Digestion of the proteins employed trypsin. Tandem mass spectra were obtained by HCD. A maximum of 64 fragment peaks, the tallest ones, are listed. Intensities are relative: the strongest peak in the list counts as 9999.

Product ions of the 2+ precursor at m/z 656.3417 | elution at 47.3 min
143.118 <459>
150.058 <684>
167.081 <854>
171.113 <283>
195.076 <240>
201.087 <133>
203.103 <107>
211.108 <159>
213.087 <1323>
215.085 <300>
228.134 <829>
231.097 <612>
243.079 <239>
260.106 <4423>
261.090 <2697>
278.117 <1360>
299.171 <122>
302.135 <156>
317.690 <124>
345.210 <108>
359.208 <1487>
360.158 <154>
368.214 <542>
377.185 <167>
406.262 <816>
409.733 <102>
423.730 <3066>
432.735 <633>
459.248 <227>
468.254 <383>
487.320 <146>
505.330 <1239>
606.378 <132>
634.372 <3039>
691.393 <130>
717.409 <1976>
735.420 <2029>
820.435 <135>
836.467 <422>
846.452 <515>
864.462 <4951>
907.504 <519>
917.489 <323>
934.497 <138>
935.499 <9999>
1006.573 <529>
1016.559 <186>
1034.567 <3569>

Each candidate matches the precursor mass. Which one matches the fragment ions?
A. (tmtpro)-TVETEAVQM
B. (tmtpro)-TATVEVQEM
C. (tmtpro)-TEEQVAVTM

A = (tmtpro)-TVETEAVQM. Matching the b and y ions to the spectrum gives 10 for A, 2 for B and 2 for C.

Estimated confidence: 99%
Assigned peaks: 150.058 = y(1), 278.117 = y(2), 377.185 = y(3), 406.262 = b(1), 505.330 = b(2), 634.372 = b(3), 735.420 = b(4), 864.462 = b(5), 935.499 = b(6), 1034.567 = b(7), 260.106 = y(2)-H2O, 261.090 = y(2)-NH3, 360.158 = y(3)-NH3, 487.320 = b(2)-H2O, 717.409 = b(4)-H2O, 846.452 = b(5)-H2O, 917.489 = b(6)-H2O, 1016.559 = b(7)-H2O, 606.378 = a(3), 836.467 = a(5), 907.504 = a(6), 1006.573 = a(7), 143.118 = internal AV-CO, 171.113 = internal AV, 201.087 = internal EA, 203.103 = internal ET-CO, 213.087 = internal ET-H2O, 228.134 = internal VQ, 231.097 = internal ET, 299.171 = internal AVQ, 302.135 = internal TEA